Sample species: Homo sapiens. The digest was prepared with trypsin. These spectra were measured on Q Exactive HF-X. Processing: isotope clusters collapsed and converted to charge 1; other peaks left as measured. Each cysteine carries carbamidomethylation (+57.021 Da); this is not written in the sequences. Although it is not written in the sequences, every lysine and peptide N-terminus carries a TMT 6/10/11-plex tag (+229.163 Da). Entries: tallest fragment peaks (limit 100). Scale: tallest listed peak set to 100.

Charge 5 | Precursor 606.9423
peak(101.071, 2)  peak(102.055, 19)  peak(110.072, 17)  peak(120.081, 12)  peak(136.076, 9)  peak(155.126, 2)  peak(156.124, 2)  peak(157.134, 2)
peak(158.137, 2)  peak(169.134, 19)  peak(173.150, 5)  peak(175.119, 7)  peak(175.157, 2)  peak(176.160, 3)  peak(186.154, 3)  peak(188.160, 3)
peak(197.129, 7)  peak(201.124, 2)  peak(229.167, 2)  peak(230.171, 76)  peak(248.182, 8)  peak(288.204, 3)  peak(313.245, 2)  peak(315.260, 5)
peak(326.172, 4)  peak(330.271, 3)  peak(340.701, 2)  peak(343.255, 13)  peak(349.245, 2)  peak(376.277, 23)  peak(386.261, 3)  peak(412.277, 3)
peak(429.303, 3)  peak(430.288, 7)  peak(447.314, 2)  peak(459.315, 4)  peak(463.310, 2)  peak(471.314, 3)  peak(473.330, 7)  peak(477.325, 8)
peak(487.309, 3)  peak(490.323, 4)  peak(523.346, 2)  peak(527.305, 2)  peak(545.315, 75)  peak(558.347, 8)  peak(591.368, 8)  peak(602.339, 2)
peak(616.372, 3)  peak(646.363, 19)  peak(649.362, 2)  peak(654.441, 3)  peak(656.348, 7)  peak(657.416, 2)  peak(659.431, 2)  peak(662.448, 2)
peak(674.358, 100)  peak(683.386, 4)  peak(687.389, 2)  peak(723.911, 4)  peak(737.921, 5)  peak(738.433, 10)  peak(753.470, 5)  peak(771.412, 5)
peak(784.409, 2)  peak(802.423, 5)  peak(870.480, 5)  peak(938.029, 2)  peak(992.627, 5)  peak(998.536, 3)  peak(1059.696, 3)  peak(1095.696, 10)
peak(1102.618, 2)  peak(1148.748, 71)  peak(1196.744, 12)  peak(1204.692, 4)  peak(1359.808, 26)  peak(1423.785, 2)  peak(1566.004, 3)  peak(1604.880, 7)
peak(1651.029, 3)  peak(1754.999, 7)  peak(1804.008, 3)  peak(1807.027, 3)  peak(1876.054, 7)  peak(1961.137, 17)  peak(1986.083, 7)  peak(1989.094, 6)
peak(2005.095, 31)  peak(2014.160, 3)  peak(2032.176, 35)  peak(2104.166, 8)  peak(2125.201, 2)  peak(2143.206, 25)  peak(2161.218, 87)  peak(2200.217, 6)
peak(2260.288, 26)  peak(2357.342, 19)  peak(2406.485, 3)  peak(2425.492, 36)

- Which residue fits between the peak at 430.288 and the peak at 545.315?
  The gap equals 115.027 and corresponds to aspartate (D), which has a residue mass of 115.027.

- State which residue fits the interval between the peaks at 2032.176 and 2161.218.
  Measured gap 129.042 versus residue mass 129.043: a match to glutamate (E).

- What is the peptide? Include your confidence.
  - LSDEPVEAKEDYTKFNTK (confidence 99%)

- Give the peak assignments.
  {"E immonium": 102.055, "F immonium": 120.081, "Y immonium": 136.076, "internal-PV-CO": 169.134, "internal-PV": 197.129, "whole tag": 230.171, "a1": 315.260, "internal-EPV": 326.172, "b1": 343.255, "y1": 376.277, "b2-H2O": 412.277, "internal-AK": 429.303, "b2": 430.288, "y2-H2O": 459.315, "y2": 477.325, "internal-KE": 487.309, "b3-H2O": 527.305, "b3": 545.315, "internal-EAK": 558.347, "y3": 591.368, "internal-KED": 602.339, "a4": 646.363, "b4-H2O": 656.348, "internal-VEAK": 657.416, "b4": 674.358, "internal-EAKE": 687.389, "y8^2": 737.921, "y4": 738.433, "b5": 771.412, "b6": 870.480, "y5": 1095.696, "y6": 1196.744, "y7": 1359.808, "y10": 1961.137, "y11-H2O": 2014.160, "y11": 2032.176, "y12-H2O": 2143.206, "y12": 2161.218, "y13": 2260.288, "y14": 2357.342}

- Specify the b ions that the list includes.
  b1, b2, b3, b4, b5 and b6.

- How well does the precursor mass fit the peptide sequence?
  Error +0.6 ppm vs. calculated m/z 606.9419.